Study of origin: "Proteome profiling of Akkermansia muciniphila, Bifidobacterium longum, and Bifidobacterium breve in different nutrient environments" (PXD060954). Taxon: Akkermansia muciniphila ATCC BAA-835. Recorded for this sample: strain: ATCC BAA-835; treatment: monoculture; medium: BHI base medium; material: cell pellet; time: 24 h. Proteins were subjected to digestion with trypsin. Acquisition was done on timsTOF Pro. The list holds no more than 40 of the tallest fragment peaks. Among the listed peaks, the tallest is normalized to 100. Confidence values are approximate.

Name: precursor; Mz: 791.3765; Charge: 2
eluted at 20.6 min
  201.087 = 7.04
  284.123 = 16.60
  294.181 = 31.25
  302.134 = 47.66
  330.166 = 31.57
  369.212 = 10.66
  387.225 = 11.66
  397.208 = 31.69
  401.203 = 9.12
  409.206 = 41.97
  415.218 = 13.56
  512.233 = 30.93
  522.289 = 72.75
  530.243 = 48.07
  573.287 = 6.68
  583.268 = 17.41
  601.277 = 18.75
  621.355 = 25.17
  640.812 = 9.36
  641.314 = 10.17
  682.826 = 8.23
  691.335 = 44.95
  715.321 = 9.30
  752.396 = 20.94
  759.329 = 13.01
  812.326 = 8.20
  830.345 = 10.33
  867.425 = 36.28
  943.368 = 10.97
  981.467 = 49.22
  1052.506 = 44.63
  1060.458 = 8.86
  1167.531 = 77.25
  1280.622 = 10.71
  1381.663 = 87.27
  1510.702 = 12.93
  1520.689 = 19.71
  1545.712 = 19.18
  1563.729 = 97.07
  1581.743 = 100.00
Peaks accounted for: y2 +FK = 294.18; y3 +D = 409.21; y4 +L = 522.29; y5 +V = 621.36; y6 +M = 752.40; y7 +D = 867.43; y8 +N = 981.47; y9 +A = 1052.51; y10 +D = 1167.53; y11 +L = 1280.62; y11++ = 640.81; y12 +T = 1381.66; y12++ = 691.34; y13 +E = 1510.70; b2 +AE = 201.09; b3 +T = 302.13; b4 +L = 415.22; b5 +D = 530.24; b6 +A = 601.28; b7 +N = 715.32; b8 +D = 830.35; b10 +MV = 1060.46; y12-NH3++ = 682.83; b3-H2O = 284.12; b4-H2O = 397.21; b5-H2O = 512.23; b6-H2O = 583.27; a4 = 387.23; a6 = 573.29; p = 1581.74; int TLD = 330.17; int TLDA = 401.20; y11++ M+1 = 641.31
Candidate: AETLDANDMVLDFK
How sure: 99%
Mods: none
Chemical formula: C68H108N16O25S
Calculated monoisotopic mass: 1580.7392 Da
Error: -0.5 ppm
Intensity explained: 85%
Bond coverage: 12 of 13
Protein's organism: Akkermansia muciniphila
Residues whose order the peaks leave open: F13-K14